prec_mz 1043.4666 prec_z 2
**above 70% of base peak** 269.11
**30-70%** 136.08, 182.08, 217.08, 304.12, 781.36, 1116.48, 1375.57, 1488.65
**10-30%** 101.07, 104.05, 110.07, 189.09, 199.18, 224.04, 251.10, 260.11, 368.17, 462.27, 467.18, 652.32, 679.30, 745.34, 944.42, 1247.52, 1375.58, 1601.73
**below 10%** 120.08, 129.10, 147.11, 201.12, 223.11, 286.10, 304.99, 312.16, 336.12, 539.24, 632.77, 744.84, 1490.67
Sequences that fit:
1. MVHNGIEYGDMQLISESY | 99%
Elemental formula: C90H136N22O31S2; Error: +0.2 ppm; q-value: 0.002; Source protein: 6-phosphogluconate dehydrogenase, NADP(+)-dependent, decarboxylating (gndA, P80859); Protein positions: 183-200; Taxon: Bacillus subtilis; Precursor neutral mass: 2084.919 Da; Termini: one end was not made by the enzyme
What each peak is: 101.07 is immonium Q, 104.05 is immonium M, 110.07 is immonium H, 136.08 is immonium Y, 182.08 is y1, 189.09 is SE-CO internal, 201.12 is IS internal, 217.08 is SE internal, 251.10 is y2-H2O, 260.11 is MQ internal, 269.11 is y2, 286.10 is SES-H2O internal, 304.12 is SES internal, 336.12 is YGD internal, 368.17 is b3, 467.18 is y4-H2O, 539.24 is b5, 652.32 is b6, 679.30 is b12-H2O²⁺, 744.84 is b13²⁺, 781.36 is b7, 944.42 is b8, 1116.48 is b10, 1247.52 is b11, 1375.57 is b12, 1488.65 is b13, 1601.73 is b14

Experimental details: Source species: Bacillus subtilis subsp. subtilis str. 168. Conditions of this sample: strain: 168. The protein sample was treated with trypsin for digestion. Instrument: Q Exactive.